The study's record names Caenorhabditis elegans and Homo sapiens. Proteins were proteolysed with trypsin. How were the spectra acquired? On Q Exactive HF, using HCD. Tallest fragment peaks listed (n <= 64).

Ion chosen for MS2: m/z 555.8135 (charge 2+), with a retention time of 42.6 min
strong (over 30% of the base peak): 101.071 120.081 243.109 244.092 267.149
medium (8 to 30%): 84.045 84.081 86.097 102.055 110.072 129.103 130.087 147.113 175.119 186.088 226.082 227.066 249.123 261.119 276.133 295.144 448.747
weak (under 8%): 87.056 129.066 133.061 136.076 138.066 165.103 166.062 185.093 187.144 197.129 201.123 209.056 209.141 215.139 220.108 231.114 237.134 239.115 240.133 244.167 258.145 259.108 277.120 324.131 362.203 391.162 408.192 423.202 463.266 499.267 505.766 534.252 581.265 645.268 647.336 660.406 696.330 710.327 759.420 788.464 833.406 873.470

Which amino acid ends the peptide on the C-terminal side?
K, lysine.

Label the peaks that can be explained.
147.113	y1
759.420	y6
448.747	y7^2
499.267	y8^2
215.139	b2
129.103	y1-18
130.087	y1-17
258.145	y2-17
197.129	b2-18
187.144	a2
84.045	immonium E-18
84.081	immonium K-17
86.097	immonium L/I
101.071	immonium Q
102.055	immonium E
110.072	immonium H

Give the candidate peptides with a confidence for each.
#1 ITHEIELQK | fairly confident